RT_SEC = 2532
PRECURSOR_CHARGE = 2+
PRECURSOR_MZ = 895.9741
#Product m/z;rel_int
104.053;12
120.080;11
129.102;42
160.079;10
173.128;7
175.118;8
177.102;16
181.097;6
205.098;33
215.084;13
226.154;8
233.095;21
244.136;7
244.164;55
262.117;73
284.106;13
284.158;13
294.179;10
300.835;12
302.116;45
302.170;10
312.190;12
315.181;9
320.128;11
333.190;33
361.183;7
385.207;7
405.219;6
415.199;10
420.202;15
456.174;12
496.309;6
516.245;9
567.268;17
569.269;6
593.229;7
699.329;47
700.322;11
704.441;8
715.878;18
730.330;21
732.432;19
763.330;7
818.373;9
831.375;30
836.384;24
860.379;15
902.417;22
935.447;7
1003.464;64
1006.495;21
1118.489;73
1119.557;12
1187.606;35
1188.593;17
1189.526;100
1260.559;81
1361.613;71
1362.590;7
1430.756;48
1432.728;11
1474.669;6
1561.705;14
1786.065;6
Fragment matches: y2 +PK = 244.164 | y6 = 699.329 | y7 +H = 836.384 | y8 +V = 935.447 | y9 +A = 1006.495 | y10 +I = 1119.557 | y13 +PTL = 1430.756 | y13^2+ = 715.878 | b2 +GF = 205.098 | b3 +G = 262.117 | b4 +V = 361.183 | b14 = 1432.728 | y1-H2O = 129.102 | y2-H2O = 226.154 | y7-H2O = 818.373 | a2 = 177.102 | a4 = 333.190 | PTL-H2O internal = 294.179 | PTL internal = 312.190 | AVHP internal = 405.219 | PTLIA internal = 496.309 | imm F = 120.080
Candidate peptides:
1. GFGVPTLIAVHPENDPK | secure, 99%
Formula: C82H127N21O24
Theoretical neutral mass: 1789.9363 Da
Mass error: -1.5 ppm
Intensity explained: 36%
Precursor neutral mass: 1789.934 Da

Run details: Protease used: trypsin. Recorded on Q Exactive HF.